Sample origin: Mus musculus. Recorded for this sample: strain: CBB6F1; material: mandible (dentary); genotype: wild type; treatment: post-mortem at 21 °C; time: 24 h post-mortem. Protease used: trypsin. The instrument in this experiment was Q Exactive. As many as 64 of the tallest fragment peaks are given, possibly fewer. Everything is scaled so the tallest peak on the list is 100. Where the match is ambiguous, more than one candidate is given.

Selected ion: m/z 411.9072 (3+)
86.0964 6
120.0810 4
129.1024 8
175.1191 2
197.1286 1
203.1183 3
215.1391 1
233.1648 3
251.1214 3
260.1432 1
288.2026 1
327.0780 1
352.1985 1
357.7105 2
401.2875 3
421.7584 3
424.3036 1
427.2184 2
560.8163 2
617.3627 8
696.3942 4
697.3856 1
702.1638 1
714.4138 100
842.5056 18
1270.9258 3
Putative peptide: IFMKPSELLR, 99%
Elemental formula: C57H96N14O14S
Theoretical neutral mass: 1232.6951 Da
Error: +3.8 ppm
Source protein: Stromal cell-derived factor 2 (Sdf2, Q9DCT5)
Protein positions: 194-203
Taxon: Mus musculus
Peptide ends: one end was not made by the enzyme
Order not fixed by the main ion series: F2-M3, S6-E7
Fragment ions:
86.0964 6 Imm-L/I
120.0810 4 Imm-F
129.1024 8 ?
175.1191 2 y(1)
197.1286 1 ?
203.1183 3 ?
215.1391 1 ?
233.1648 3 a(2)
251.1214 3 ?
260.1432 1 internal MK
288.2026 1 y(2)
327.0780 1 ?
352.1985 1 ?
357.7105 2 y(6)^2
401.2875 3 y(3)
421.7584 3 y(7)^2
424.3036 1 ?
427.2184 2 internal PSEL
560.8163 2 y(9)^2
617.3627 8 y(5)
696.3942 4 ?
697.3856 1 y(6)-NH3
702.1638 1 ?
714.4138 100 y(6)
842.5056 18 y(7)
1270.9258 3 ?